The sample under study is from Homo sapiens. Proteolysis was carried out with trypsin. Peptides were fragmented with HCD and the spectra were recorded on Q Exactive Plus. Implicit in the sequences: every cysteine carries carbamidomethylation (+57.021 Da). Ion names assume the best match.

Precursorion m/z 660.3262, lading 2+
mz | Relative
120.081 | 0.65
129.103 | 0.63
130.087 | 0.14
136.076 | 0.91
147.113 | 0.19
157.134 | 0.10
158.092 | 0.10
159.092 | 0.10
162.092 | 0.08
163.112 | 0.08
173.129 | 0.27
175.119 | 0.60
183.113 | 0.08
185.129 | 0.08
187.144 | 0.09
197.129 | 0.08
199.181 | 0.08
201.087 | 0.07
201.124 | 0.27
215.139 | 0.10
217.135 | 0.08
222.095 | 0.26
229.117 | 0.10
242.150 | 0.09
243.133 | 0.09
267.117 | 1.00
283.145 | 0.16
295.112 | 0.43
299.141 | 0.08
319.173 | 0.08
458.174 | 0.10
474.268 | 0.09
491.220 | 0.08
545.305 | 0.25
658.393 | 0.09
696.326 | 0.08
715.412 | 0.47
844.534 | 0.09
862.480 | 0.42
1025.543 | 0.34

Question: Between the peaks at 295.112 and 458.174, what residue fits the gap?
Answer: Subtraction gives 163.062, which matches the residue mass of tyrosine (Y) (163.063).

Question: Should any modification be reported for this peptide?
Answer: No, none.

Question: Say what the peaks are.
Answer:
- y1, 175.119
- y4, 474.268
- y5, 545.305
- y6, 658.393
- y7, 715.412
- y8, 862.480
- y9, 1025.543
- b2, 295.112
- b3, 458.174
- y1-NH3, 158.092
- a2, 267.117
- int(IA-CO), 157.134
- int(IA), 185.129
- int(LD-CO), 201.124
- int(LD), 229.117
- int(GIA), 242.150
- imm F, 120.081
- imm Y, 136.076

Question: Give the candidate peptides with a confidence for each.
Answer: MYYFGIAALDR (prob. 99%)